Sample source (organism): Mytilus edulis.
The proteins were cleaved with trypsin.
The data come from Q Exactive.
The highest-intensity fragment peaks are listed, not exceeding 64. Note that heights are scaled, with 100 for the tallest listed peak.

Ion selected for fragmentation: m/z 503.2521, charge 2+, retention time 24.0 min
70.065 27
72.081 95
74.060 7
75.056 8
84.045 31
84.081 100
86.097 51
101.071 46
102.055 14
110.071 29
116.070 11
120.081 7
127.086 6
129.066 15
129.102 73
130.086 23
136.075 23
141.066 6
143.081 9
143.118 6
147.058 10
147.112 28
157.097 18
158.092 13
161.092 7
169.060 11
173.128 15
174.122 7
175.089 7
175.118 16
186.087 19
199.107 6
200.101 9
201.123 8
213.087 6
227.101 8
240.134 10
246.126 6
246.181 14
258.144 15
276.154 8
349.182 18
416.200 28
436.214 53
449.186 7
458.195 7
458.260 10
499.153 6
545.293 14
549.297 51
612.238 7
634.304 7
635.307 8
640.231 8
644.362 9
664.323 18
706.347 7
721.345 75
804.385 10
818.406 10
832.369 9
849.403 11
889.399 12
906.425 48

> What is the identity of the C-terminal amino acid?
Arginine, written R.

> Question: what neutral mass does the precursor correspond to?
The neutral mass is 1004.490 Da, from (m/z − 1.00728) × 2.

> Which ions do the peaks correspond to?
72.08 -> immonium V, 84.05 -> immonium Q-NH3, 86.10 -> immonium L/I, 101.07 -> immonium Q, 129.10 -> a2, 157.10 -> b2, 158.09 -> y1-NH3, 173.13 -> LS-CO internal, 175.12 -> y1, 186.09 -> GQ internal, 201.12 -> LS internal, 349.18 -> y3, 416.20 -> y8-H2O++, 436.21 -> y4, 549.30 -> y5, 664.32 -> y6, 721.35 -> y7, 832.37 -> y8-NH3, 849.40 -> y8, 889.40 -> y9-NH3, 906.43 -> y9

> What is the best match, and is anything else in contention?
VGQGDLSSSR
Certainty: very high, 99%
Close rivals: none close

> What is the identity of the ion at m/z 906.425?
m/z 906.425 represents y9, namely the last 9 residues (GQGDLSSSR), charge 1+.

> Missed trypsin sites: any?
No missed cleavages.